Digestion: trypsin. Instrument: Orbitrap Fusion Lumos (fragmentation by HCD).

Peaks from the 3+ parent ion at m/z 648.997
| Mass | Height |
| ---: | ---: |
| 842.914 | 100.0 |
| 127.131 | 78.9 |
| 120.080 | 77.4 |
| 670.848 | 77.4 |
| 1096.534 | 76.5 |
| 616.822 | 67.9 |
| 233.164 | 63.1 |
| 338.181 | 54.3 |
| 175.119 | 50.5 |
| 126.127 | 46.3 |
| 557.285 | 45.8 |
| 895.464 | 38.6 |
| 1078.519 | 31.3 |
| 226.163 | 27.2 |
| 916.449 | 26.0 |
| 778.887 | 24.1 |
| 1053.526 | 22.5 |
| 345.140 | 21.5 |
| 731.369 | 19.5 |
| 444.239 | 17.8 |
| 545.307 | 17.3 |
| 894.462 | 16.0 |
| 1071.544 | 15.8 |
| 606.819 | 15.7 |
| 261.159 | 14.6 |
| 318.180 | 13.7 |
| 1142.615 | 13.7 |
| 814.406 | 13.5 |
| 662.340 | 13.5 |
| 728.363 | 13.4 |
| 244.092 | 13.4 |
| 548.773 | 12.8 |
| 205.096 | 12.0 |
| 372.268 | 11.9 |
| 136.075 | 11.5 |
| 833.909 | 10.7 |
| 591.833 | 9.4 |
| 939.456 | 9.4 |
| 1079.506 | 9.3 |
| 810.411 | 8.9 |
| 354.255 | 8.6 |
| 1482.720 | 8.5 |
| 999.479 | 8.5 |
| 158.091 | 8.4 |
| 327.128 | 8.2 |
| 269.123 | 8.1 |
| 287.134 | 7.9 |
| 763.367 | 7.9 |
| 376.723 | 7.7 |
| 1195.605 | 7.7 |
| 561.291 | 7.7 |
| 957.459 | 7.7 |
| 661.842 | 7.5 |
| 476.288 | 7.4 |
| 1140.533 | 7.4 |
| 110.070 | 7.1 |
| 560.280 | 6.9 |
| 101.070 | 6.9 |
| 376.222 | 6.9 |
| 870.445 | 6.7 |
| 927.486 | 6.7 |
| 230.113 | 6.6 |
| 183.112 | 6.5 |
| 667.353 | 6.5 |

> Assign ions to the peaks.
175.12 is y1 +R | 545.31 is y5 | 731.37 is y7 +GE | 444.24 is y8++ +R | 557.29 is y10++ +PE | 606.82 is y11++ +V | 670.85 is y12++ +Q | 728.36 is y13++ +D | 778.89 is y14++ +T | 814.41 is y15++ +A | 842.91 is y16++ +G | 916.45 is y17++ +F | 261.16 is b2 +LF | 318.18 is b3 +G | 158.09 is y1-NH3 | 287.13 is y2-NH3 | 870.45 is y8-NH3 | 999.48 is y9-NH3 | 1096.53 is y10-NH3 | 548.77 is y10-NH3++ | 1195.61 is y11-NH3 | 661.84 is y12-H2O++ | 662.34 is y12-NH3++ | 833.91 is y16-H2O++ | 763.37 is b15-NH3++ | 233.16 is a2 | 205.10 is int. FG | 230.11 is int. GAT | 244.09 is int. DQ | 327.13 is int. TDQ-H2O | 345.14 is int. TDQ | 101.07 is immonium Q | 120.08 is immonium F

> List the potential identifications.
* LFGATDQVPERGEAAVER (prob. 99%)

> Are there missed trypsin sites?
Missed cleavage count: 1; located after R11.

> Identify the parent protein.
Alcohol dehydrogenase catalytic domain-containing protein (KCV87_15335, A0AA45LCR2), residues 210 to 227.

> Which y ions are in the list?
y1, y5, y7, y8, y10, y11, y12, y13, y14, y15, y16 and y17.

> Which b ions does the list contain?
b2 and b3.